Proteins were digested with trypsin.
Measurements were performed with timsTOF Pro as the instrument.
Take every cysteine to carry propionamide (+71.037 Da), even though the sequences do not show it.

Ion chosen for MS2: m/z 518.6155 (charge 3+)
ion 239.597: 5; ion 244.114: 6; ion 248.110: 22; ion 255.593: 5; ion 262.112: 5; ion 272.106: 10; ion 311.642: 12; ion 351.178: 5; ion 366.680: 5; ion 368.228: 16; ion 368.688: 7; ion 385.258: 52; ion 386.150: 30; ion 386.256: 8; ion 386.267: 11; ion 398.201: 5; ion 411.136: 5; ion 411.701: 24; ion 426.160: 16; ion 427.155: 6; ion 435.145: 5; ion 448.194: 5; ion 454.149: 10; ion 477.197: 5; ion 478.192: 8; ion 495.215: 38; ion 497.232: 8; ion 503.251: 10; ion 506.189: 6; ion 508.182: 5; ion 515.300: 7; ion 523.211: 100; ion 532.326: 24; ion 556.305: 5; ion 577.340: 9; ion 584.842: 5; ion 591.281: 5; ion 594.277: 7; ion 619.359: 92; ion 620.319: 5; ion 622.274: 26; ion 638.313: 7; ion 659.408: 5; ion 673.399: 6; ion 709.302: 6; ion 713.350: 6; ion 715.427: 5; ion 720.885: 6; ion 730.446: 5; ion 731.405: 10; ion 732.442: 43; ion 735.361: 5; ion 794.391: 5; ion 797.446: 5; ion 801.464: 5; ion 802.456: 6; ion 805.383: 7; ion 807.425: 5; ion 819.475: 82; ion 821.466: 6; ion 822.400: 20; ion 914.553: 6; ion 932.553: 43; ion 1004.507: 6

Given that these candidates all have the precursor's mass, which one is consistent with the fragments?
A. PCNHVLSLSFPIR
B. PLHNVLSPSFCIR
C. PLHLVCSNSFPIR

A: PCNHVLSLSFPIR. Matched b and y fragment ions: 16 for A, 0 for B and 3 for C.

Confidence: firm, 99%
Assignments:
y3	385.258
y4	532.326
y5	619.359
y6	732.442
y7	819.475
y8	932.553
y10^2	584.842
b2	272.106
b3	386.150
b4	523.211
b4^2	262.112
b5	622.274
b5^2	311.642
b6	735.361
b7	822.400
b7^2	411.701
y3-NH3	368.228
y4-NH3	515.300
y6-NH3	715.427
y7-H2O	801.464
y7-NH3	802.456
y8-H2O	914.553
b4-NH3	506.189
b9-H2O	1004.507
b9-NH3^2	503.251
a2	244.114
a4	495.215
int(NHV)	351.178
int(CNH)	426.160